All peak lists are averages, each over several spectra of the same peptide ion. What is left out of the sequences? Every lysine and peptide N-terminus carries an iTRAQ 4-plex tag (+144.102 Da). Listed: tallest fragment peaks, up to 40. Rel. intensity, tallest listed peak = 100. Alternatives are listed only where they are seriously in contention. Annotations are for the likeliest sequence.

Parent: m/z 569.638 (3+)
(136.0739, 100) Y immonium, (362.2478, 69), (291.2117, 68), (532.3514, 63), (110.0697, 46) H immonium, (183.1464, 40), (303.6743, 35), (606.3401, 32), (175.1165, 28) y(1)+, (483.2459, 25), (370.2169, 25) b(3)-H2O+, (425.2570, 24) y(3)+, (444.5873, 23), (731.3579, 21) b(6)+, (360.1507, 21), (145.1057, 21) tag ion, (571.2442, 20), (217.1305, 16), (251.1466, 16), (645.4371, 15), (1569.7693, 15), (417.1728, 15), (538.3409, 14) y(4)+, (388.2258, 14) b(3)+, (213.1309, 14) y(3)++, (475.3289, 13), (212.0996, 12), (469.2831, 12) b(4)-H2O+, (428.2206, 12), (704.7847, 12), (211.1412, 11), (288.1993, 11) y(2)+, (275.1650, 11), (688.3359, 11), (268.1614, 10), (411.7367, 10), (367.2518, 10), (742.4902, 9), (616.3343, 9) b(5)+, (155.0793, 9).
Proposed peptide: VGSVEDYGAFIHLR, probability 99%
Molecular formula: C75[13C]3H119N20[15N]O22
Share of listed intensity explained: 36%
Cleavages seen: 7 of 13
Order not fixed by the main ion series: V1-S3, V4-E5, Y7-F10

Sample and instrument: The sample was taken from Arabidopsis thaliana. Acquired with HCD fragmentation.